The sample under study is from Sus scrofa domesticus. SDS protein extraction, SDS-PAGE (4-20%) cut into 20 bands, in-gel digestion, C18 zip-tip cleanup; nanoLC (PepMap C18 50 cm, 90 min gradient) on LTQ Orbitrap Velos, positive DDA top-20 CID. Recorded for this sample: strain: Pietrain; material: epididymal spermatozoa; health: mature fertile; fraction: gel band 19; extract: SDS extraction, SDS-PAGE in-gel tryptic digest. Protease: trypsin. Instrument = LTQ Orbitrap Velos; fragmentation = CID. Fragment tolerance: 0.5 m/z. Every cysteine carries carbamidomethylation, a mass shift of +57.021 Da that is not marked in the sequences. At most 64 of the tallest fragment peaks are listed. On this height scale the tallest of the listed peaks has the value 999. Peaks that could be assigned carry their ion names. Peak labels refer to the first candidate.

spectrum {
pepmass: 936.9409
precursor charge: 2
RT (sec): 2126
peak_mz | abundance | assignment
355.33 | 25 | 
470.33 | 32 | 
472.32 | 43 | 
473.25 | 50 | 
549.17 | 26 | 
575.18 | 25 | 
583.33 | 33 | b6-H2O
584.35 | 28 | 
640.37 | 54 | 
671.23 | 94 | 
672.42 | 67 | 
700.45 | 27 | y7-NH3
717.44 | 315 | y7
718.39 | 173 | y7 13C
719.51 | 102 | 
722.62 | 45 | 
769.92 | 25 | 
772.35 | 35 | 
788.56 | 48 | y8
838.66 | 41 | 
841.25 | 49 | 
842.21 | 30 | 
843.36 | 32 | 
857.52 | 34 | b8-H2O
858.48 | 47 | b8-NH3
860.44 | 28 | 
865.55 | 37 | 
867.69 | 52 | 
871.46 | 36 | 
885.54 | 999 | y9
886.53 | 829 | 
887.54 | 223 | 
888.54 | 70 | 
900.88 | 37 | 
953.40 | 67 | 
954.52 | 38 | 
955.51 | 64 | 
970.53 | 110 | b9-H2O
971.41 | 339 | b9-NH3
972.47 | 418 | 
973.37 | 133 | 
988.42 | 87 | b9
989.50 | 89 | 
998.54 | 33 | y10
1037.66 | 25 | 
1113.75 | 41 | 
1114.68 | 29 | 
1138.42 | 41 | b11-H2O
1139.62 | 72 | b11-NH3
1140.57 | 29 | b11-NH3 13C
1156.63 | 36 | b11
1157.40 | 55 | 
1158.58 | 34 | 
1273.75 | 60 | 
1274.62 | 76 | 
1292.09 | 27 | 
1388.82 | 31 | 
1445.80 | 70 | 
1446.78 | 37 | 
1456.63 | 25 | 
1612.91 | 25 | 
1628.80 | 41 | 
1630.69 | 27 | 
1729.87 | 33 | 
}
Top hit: QATQGDCNIPAPSATDVK
Confidence in the match: 0.90
Precursor mass error: -0.6 ppm | Intensity explained: 41% | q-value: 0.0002 | Protein: Diazepam-binding inhibitor-like 5 (A0A8W4FAB6) | Protein positions: 34-51 | Species: Sus scrofa | Stretches of unproven order: Q1-N8, P12-K18